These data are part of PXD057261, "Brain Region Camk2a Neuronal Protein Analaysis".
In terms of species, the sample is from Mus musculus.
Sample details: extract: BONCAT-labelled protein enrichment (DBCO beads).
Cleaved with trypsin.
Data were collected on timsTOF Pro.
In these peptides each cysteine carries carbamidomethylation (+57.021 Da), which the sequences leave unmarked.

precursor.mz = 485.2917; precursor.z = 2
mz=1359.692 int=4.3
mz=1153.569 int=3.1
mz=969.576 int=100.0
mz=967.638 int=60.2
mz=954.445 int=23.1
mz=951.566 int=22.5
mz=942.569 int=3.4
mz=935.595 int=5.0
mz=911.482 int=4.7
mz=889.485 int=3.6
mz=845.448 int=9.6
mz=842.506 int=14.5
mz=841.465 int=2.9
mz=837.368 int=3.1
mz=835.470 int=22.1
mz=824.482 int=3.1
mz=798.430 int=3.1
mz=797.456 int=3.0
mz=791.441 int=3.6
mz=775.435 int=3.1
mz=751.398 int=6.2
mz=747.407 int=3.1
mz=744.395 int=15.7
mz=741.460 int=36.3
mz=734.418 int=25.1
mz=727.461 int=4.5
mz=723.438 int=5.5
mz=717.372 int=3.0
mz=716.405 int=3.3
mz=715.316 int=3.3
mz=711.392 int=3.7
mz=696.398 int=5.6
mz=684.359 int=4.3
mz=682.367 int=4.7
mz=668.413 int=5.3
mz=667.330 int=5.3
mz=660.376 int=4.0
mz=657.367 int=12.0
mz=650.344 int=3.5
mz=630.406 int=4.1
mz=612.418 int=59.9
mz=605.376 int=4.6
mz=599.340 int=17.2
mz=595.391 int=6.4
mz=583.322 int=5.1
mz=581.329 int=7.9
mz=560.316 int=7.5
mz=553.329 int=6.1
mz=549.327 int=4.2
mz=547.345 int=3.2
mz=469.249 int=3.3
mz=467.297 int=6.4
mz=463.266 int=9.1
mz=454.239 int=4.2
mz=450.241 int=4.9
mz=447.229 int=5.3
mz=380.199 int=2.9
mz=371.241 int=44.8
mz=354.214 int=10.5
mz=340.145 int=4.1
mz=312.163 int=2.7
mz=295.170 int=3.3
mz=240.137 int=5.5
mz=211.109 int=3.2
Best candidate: [Formyl]-VTEKIPVR, probability 80%
Observed mass: 968.569 Da
What each peak is: [(969.576, "precursor"), (612.418, "y5"), (371.241, "y3"), (741.460, "y6"), (599.340, "b5"), (842.506, "y7"), (354.214, "y3-17"), (581.329, "b5-18"), (595.391, "y5-17"), (467.297, "y4-17"), (696.398, "b6"), (340.145, "b3-18"), (211.109, "b2-18")]